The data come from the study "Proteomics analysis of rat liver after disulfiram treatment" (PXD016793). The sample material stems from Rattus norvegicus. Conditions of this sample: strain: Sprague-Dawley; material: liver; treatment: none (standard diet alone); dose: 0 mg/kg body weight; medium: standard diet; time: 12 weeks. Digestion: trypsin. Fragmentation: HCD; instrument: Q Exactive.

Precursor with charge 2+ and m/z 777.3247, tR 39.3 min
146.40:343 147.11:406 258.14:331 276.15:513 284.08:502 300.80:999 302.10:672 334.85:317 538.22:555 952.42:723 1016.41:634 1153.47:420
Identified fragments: 147.11 -> y1 +K, 276.15 -> y2 +E, 1016.41 -> y8, 1153.47 -> y9 +H, 302.10 -> b3 +EGD, 538.22 -> b5 +VH, 258.14 -> y2-H2O, 952.42 -> y8-CH4SO, 284.08 -> b3-H2O
Candidate sequences:
- EGDVHSTFEEM[Oxidation]EK (prob. 0.90)
Chemical formula: C64H96N16O27S
Theoretical neutral mass: 1552.6352 Da
Share of listed intensity explained: 74%
Cleavages seen: 5 of 12
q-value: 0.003
From protein: 3-oxoacyl-[acyl-carrier-protein] reductase (Cbr4, Q7TS56)
Position in protein: 60-72
Organism: Rattus norvegicus
Observed mass: 1552.635 Da